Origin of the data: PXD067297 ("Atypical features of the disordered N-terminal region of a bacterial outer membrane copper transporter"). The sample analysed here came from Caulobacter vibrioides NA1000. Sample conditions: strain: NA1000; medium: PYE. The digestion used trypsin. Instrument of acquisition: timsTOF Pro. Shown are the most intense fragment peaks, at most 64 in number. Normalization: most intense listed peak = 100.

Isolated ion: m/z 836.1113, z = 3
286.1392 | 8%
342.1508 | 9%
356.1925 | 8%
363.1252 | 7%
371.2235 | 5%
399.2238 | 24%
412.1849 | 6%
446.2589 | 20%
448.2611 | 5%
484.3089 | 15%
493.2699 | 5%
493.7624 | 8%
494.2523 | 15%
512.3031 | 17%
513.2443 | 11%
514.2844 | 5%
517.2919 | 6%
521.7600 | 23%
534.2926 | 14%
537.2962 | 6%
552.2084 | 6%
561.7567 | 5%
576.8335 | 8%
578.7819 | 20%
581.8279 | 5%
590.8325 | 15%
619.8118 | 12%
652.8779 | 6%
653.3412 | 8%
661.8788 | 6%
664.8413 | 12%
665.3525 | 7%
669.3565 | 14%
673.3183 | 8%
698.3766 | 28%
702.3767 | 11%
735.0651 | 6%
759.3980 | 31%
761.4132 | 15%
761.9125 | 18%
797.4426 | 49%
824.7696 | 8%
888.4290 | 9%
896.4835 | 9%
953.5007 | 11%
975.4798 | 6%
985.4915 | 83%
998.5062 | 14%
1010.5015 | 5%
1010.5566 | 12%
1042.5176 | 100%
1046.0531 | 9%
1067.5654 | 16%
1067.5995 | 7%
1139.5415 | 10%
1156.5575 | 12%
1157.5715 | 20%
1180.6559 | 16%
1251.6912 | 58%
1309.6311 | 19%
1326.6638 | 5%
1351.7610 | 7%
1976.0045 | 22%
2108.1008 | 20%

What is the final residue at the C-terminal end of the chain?
Lysine, K.

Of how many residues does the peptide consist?
The peptide is 26 residues long.

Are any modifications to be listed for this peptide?
No.

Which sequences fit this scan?
VGELIGEVVNGLAVNGPEGNAAVEAK
How sure: secure

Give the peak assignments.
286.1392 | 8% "b3"
342.1508 | 9% "unassigned"
356.1925 | 8% "int NGLA"
363.1252 | 7% "unassigned"
371.2235 | 5% "unassigned"
399.2238 | 24% "b4"
412.1849 | 6% "unassigned"
446.2589 | 20% "y4"
448.2611 | 5% "unassigned"
484.3089 | 15% "a5"
493.2699 | 5% "unassigned"
493.7624 | 8% "unassigned"
494.2523 | 15% "unassigned"
512.3031 | 17% "b5"
513.2443 | 11% "y11-NH3(2+)"
514.2844 | 5% "unassigned"
517.2919 | 6% "y5"
521.7600 | 23% "y11(2+)"
534.2926 | 14% "unassigned"
537.2962 | 6% "unassigned"
552.2084 | 6% "unassigned"
561.7567 | 5% "unassigned"
576.8335 | 8% "unassigned"
578.7819 | 20% "y12(2+)"
581.8279 | 5% "unassigned"
590.8325 | 15% "unassigned"
619.8118 | 12% "unassigned"
652.8779 | 6% "unassigned"
653.3412 | 8% "unassigned"
661.8788 | 6% "unassigned"
664.8413 | 12% "unassigned"
665.3525 | 7% "unassigned"
669.3565 | 14% "unassigned"
673.3183 | 8% "unassigned"
698.3766 | 28% "b7"
702.3767 | 11% "y7"
735.0651 | 6% "unassigned"
759.3980 | 31% "y8"
761.4132 | 15% "unassigned"
761.9125 | 18% "unassigned"
797.4426 | 49% "b8"
824.7696 | 8% "unassigned"
888.4290 | 9% "unassigned"
896.4835 | 9% "unassigned"
953.5007 | 11% "unassigned"
975.4798 | 6% "unassigned"
985.4915 | 83% "y10"
998.5062 | 14% "unassigned"
1010.5015 | 5% "unassigned"
1010.5566 | 12% "b10"
1042.5176 | 100% "y11"
1046.0531 | 9% "unassigned"
1067.5654 | 16% "b11"
1067.5995 | 7% "unassigned"
1139.5415 | 10% "y12-NH3"
1156.5575 | 12% "y12"
1157.5715 | 20% "unassigned"
1180.6559 | 16% "b12"
1251.6912 | 58% "b13"
1309.6311 | 19% "y14-NH3"
1326.6638 | 5% "y14"
1351.7610 | 7% "unassigned"
1976.0045 | 22% "unassigned"
2108.1008 | 20% "y22"

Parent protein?
Serine hydroxymethyltransferase (glyA, Q9A8J6), residues 388 to 413.

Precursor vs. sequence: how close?
Computed m/z 836.1098, giving +1.8 ppm error.

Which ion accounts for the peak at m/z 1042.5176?
The ion at m/z 1042.5176 is y11, corresponding to the last 11 residues (GPEGNAAVEAK), charge 1+.

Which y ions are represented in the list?
y4, y5, y7, y8, y10, y11, y12, y14 and y22.